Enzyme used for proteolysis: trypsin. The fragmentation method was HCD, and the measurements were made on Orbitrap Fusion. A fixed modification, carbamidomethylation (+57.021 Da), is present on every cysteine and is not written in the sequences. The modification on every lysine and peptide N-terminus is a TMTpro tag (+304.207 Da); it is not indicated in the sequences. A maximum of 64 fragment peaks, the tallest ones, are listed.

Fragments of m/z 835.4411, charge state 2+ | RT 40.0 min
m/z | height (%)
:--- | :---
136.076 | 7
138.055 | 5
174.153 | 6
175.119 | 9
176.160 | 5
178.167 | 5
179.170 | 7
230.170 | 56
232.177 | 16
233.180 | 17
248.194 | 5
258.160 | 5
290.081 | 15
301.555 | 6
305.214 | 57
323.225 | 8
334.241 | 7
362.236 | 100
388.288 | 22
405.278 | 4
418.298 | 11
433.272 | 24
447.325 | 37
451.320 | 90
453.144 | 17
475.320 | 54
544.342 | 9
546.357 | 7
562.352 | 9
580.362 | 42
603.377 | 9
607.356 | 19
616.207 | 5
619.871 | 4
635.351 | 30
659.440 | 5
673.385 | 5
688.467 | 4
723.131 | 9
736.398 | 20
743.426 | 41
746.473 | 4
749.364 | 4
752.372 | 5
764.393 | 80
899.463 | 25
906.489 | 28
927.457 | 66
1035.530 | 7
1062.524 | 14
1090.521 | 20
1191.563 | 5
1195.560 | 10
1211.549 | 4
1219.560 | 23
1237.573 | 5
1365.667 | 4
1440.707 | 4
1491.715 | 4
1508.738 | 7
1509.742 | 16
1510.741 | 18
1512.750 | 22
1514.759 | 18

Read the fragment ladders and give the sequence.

Taking the precursor at m/z 835.4411 with its charge of 2+, we get a neutral mass of 1668.868 Da.

From the C-terminus, the y series, with water plus one proton (19.018) as its origin:
y1 451.320: +432.302 = K(+304.21)
y2 580.362: +129.042 = E
y3 743.426: +163.064 = Y
y4 906.489: +163.063 = Y
y5 1035.530: +129.041 = E
y6 1195.560: +160.030 = C(+57.02)
Going from the last y ion to the whole peptide (MH+): 474.31 = a gap that fits A + V, or G + L/I, after taking off the terminal +304.21 (order open)

b-ion series, N-terminus onward, starting at 1.007 (a proton):
b1 362.236: +361.229 = G with the terminal +304.21
b2 475.320: +113.084 = L/I
b3 635.351: +160.031 = C(+57.02)
b4 764.393: +129.042 = E
b5 927.457: +163.064 = Y
b6 1090.521: +163.064 = Y
b7 1219.560: +129.039 = E
From the end of the b ladder to the whole peptide (MH+, less water): 432.30 = K(+304.21)

The peptide that matches is GICEYYEK, with a calculated mass of 1668.868 Da. The masses do not tell L from I, so that choice is not read from the ladders.

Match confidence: 99%
Ion assignments: 136.076 Imm-Y, 290.081 internal-CE, 305.214 cleaved tag, 334.241 a1, 362.236 b1, 447.325 a2, 451.320 y1, 453.144 internal-CEY, 475.320 b2, 562.352 y2-H2O, 580.362 y2, 607.356 a3, 616.207 internal-CEYY, 635.351 b3, 736.398 a4, 743.426 y3, 764.393 b4, 899.463 a5, 906.489 y4, 927.457 b5, 1035.530 y5, 1062.524 a6, 1090.521 b6, 1191.563 a7, 1195.560 y6, 1219.560 b7